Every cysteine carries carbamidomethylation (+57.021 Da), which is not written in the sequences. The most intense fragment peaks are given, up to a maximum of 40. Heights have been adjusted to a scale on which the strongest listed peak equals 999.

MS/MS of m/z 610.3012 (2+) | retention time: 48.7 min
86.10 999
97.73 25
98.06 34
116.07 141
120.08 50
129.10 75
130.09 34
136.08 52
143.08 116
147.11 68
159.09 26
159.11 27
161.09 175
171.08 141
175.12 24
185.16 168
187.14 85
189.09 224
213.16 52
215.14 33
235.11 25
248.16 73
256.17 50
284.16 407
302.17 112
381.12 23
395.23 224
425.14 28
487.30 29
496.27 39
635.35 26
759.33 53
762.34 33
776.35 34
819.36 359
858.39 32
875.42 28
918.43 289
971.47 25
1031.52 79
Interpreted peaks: none
Match: no peptide assigned

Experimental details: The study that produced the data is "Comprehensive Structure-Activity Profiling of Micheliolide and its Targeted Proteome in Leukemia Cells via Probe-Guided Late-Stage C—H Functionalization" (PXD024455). Sample species: Homo sapiens. Sample details: strain: M9-ENL1; material: cell lysate; extract: neutravidin pull-down with biotinylated micheliolide probe. Cleaved with trypsin. Instrument: Q Exactive Plus (fragmentation by HCD).